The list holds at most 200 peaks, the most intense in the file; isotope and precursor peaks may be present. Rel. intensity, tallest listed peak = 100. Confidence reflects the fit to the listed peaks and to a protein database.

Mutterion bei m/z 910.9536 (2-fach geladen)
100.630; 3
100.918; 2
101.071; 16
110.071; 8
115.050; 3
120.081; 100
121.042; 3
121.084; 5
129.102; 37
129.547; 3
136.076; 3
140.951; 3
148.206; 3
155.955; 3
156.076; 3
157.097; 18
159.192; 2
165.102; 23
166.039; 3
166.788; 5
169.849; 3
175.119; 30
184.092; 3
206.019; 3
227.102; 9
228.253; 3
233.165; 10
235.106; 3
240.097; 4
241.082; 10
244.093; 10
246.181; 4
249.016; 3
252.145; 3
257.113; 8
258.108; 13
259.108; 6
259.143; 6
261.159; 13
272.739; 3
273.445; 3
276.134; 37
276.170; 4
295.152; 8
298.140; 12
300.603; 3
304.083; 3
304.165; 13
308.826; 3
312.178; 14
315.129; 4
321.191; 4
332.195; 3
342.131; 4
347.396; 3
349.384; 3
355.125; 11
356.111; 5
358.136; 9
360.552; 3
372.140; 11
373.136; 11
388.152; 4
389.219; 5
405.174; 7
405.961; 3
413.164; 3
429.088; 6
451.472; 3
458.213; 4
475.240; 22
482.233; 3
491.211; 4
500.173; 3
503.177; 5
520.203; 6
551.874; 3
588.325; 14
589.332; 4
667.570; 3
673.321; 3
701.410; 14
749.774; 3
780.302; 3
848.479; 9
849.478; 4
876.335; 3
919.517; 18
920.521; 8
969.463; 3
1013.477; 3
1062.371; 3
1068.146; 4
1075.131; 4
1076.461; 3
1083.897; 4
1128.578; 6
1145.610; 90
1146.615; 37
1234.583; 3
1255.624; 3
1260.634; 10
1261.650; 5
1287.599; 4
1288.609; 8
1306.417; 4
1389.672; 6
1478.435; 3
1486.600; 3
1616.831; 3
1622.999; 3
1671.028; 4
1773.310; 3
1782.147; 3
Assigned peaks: 175.12 (y1) | 312.18 (y2) | 475.24 (y3) | 588.33 (y4) | 701.41 (y5) | 848.48 (y6) | 919.52 (y7) | 1145.61 (y9) | 1260.63 (y10) | 1389.67 (y11) | 157.10 (b1) | 304.17 (b2) | 295.15 (y2-17) | 458.21 (y3-17) | 1128.58 (y9-17) | 129.10 (a1) | 276.17 (a2) | 227.10 (int. PE) | 233.17 (int. FL-28) | 240.10 (int. QE-18) | 258.11 (int. QE) | 261.16 (int. FL) | 276.13 (int. FQ) | 298.14 (int. PEA) | 332.20 (int. AFL) | 342.13 (int. EDP) | 355.13 (int. QED-18) | 373.14 (int. QED) | 405.17 (int. FQE) | 413.16 (int. DPEA) | 520.20 (int. FQED) | 101.07 (Imm-Q) | 110.07 (Imm-H) | 120.08 (Imm-F) | 136.08 (Imm-Y) | 121.08 (Imm-F+i) | 589.33 (y4+i) | 849.48 (y6+i) | 920.52 (y7+i) | 1146.62 (y9+i)
Interpretation: (+43.01)-LFQEDPEAFLLYHR, probability 99%
Monoisotopic mass: 1819.8893 Da
Mass error: +1.8 ppm
Matched intensity: 68%
Bonds covered: 12 of 13
Protein match: Ribosomal RNA-processing protein 8 (RRP8, O43159)
Organism: Homo sapiens
Residues whose order the peaks leave open: P6-E7

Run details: In terms of species, the sample is from Homo sapiens. The sample: clinical group: histologically normal; time: adult; material: CD4+ T cells; extract: basic reversed-phase peptide fractionation; method: basic reversed-phase fractionation, LTQ Orbitrap Velos; fraction: 20. Cleavage enzyme: trypsin. Spectra were acquired by HCD fragmentation.